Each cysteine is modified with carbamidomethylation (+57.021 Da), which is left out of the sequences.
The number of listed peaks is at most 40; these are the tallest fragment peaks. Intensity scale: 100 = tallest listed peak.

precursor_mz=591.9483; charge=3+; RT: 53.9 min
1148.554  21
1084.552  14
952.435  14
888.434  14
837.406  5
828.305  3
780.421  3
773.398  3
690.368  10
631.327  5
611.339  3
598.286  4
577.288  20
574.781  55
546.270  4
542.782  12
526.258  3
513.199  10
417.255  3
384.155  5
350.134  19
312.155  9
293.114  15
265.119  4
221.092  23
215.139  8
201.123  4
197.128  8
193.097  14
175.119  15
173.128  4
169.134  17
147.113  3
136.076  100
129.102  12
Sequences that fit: {"YGYEIPVDM(ox)LCK(gg)R": "99%"}
PTMs: oxidation on M9 and a diglycine remnant of ubiquitin on K12
Chemical formula: C77H120N20O24S2
Error: +0.3 ppm
Backbone bonds with an ion: 11 of 12
Protein: Proteasome subunit alpha type-6 (Psma6, Q9QUM9)
Location: 105-117
Taxon: Mus musculus
Measured neutral mass: 1772.823 Da
Order taken from the database: Y1-G2
Fragment annotation:
1148.554  21 "y8"
1084.552  14 "y8-CH4SO"
952.435  14 "y6"
888.434  14 "y6-CH4SO"
837.406  5 "y5"
828.305  3 "unassigned"
780.421  3 "unassigned"
773.398  3 "unassigned"
690.368  10 "y4"
631.327  5 "y9^2"
611.339  3 "unassigned"
598.286  4 "unassigned"
577.288  20 "y3"
574.781  55 "y8^2"
546.270  4 "unassigned"
542.782  12 "y8-CH4SO^2"
526.258  3 "y7^2"
513.199  10 "b4"
417.255  3 "y2"
384.155  5 "b3"
350.134  19 "internal GYE"
312.155  9 "internal PVD"
293.114  15 "internal YE"
265.119  4 "internal YE-CO"
221.092  23 "b2"
215.139  8 "unassigned"
201.123  4 "unassigned"
197.128  8 "internal PV"
193.097  14 "a2"
175.119  15 "y1"
173.128  4 "unassigned"
169.134  17 "internal PV-CO"
147.113  3 "unassigned"
136.076  100 "immonium Y"
129.102  12 "unassigned"

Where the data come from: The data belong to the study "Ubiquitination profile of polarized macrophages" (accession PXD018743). Sample organism: Mus musculus. Sample conditions: material: macrophages; treatment: interleukin-4; extract: K-ε-GG ubiquitin remnant peptide enrichment. Digested with trypsin. Fragmentation was carried out by HCD, with Q Exactive as the instrument.